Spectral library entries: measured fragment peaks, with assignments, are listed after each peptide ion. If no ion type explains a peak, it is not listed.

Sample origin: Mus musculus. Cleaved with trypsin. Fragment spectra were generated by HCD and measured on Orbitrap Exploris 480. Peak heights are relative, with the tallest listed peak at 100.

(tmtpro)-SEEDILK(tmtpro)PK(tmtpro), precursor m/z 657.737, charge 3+
102.055 3 immonium E
305.214 42 whole tag
392.246 10 b1
451.320 27 y1
490.842 5 y3(2+)
521.290 7 b2
530.361 6 y2-H2O
546.395 5 int. LK(tmtpro)
548.373 100 y2
603.925 9 y5(2+)
650.331 8 b3
659.478 4 int. ILK(tmtpro)
712.418 19 b7(2+)
765.359 57 b4
878.443 29 b5
963.529 4 a6
980.677 6 y3
991.527 29 b6
1093.759 3 y4
1423.830 4 b7
Assignment confidence: 0.99

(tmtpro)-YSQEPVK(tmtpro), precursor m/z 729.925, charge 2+
136.076 2 immonium Y
216.098 4 int. SQ
305.214 25 whole tag
345.140 3 int. SQE
440.283 21 a1
451.320 49 y1
468.277 39 b1
527.316 4 a2
537.301 3 b2-H2O
550.388 6 y2
555.309 17 b2
647.441 100 y3
655.373 10 a3
665.358 7 b3-H2O
683.368 29 b3
720.921 3 parent-H2O(2+)
721.414 3 parent-NH3(2+)
758.473 8 y4-H2O
776.483 13 y4
784.416 24 a4
794.399 2 b4-H2O
812.411 77 b4
886.531 2 y5-H2O
887.515 4 y5-NH3
904.543 5 y5
909.463 9 b5
973.565 2 y6-H2O
980.538 8 a6
991.574 19 y6
1008.532 17 b6
Assignment confidence: 0.99

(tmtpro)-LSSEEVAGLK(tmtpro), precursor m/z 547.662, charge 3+
102.055 43 immonium E
143.118 11 int. VA-CO
171.113 5 int. VA
189.087 1 int. SE-CO
199.071 4 int. SE-H2O
201.123 3 int. EV-CO
217.082 3 int. SE
228.134 3 int. VAG
229.118 2 int. EV
241.082 5 int. EE-H2O
259.092 6 int. EE
282.706 2 y2(2+)
305.214 8 whole tag
390.303 4 a1
418.298 19 b1
451.320 71 y1
487.320 4 b2-H2O
505.330 16 b2
564.367 3 a3
564.403 14 y2
574.352 14 b3-H2O
592.362 18 b3
603.416 2 y3-H2O
621.425 43 y3
692.462 22 y4
693.410 8 a4
703.395 5 b4-H2O
721.405 59 b4
791.531 2 y5
822.453 15 a5
832.437 4 b5-H2O
850.447 100 b5
921.524 2 a6
949.516 6 b6
1020.554 2 b7
1077.575 4 b8
Assignment confidence: 0.99

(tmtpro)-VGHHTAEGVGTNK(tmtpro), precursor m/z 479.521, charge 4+
110.071 100 immonium H
141.066 11 int. GT-H2O
145.097 5 int. TA-CO
159.076 9 int. GT
173.092 8 int. TA
239.114 11 int. HT
305.214 57 whole tag
353.214 8 y4-H2O(2+)
365.195 6 b8(3+)
368.214 38 b4(2+)
404.283 11 b1
409.733 32 b5-H2O(2+)
418.738 50 b5(2+)
431.254 12 y6-H2O(2+)
445.251 29 b6-H2O(2+)
451.320 70 y1
454.257 18 b6(2+)
461.304 33 b2
504.780 9 y7(2+)
509.773 13 b7-H2O(2+)
518.778 31 b7(2+)
538.284 45 b8-H2O(2+)
547.289 89 b8(2+)
548.336 19 y2-NH3
565.363 47 y2
570.368 26 a3
596.823 7 b9(2+)
598.363 72 b3
625.334 10 b10(2+)
705.423 6 y4-H2O
735.422 7 b4
Assignment confidence: 0.99